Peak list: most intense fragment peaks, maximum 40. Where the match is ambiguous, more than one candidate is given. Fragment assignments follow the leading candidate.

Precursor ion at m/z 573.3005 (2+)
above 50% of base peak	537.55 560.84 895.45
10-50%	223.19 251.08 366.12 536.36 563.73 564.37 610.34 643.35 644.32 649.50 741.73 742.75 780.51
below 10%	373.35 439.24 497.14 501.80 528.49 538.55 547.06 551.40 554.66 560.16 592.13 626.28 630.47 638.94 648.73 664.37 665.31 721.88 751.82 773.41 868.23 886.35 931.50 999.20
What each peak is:
373.35 y3
536.36 y4
649.50 y5
780.51 y6
895.45 y7
251.08 b2
366.12 b3
497.14 b4
610.34 b5
773.41 b6
886.35 b7
439.24 y7-H2O++
592.13 b5-H2O
223.19 a2
564.37 parent-H2O++
Top candidate: SYDMIYLLK (prob. 99%)
Molecular formula: C54H84N10O15S | Matched intensity: 43% | Bond coverage: 6 of 8 | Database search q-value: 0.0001 | Measured neutral mass: 1144.586 Da | Order not shown by the fragments: S1-Y2, L8-K9

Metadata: Species in the dataset: Bathymodiolus thermophilus and Bathymodiolus azoricus. The digest was prepared with trypsin. Fragment masses are of low resolution, good to about 0.5 m/z.